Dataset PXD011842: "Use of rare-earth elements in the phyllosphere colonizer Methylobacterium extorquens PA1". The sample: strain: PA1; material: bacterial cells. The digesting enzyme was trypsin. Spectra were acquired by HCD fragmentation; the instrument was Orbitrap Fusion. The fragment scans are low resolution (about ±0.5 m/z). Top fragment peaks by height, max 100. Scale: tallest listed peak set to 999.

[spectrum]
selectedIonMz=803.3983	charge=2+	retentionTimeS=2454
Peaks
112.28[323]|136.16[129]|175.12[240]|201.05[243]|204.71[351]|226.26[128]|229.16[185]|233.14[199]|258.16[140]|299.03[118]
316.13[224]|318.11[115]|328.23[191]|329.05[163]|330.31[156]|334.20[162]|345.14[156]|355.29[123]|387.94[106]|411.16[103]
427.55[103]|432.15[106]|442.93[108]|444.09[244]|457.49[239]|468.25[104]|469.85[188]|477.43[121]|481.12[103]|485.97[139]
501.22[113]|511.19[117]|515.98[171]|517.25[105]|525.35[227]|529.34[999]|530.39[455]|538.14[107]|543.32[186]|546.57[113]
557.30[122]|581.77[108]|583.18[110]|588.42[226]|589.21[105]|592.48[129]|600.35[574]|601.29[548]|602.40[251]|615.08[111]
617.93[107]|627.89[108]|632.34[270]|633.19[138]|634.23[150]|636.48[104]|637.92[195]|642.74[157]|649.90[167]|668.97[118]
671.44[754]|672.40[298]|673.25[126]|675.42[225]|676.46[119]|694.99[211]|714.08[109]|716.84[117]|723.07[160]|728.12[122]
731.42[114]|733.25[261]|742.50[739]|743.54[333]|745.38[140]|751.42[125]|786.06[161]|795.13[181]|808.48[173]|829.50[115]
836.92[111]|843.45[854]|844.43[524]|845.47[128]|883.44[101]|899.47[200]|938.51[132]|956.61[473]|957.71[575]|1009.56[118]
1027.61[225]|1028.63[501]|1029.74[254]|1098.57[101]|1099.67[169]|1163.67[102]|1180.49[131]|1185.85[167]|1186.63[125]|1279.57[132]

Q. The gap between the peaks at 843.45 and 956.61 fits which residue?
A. Observed difference: 113.16. Matching residue: leucine or isoleucine (L/I). Residue mass: 113.08.

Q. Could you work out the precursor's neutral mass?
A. Computed: 1604.782 Da. Method: (m/z − 1.00728) × 2.

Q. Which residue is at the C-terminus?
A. Arginine, written R.

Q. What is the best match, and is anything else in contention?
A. TMTSSAALTAAAPQER, probability 0.99

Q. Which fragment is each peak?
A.
529.34  y4
843.45  y8
671.44  y6
742.50  y7
600.35  y5
844.43  y8 iso1
956.61  y9
530.39  y4 iso1
743.54  y7 iso1
672.40  y6 iso1
632.34  b7-H2O
175.12  y1
1027.61  y10
316.13  b3-H2O
233.14  b2
334.20  b3
745.38  b8-H2O
633.19  b7-H2O iso1
938.51  y9-H2O
1009.56  y10-H2O
432.15  y3
1098.57  y11

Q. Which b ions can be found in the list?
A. b2 and b3.

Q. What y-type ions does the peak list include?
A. y1, y3, y4, y5, y6, y7, y8, y9, y10 and y11.

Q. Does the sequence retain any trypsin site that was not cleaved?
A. There are none.

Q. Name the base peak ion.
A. You are looking at y4 at m/z 529.34, which corresponds to the last 4 residues (PQER), charge 1+.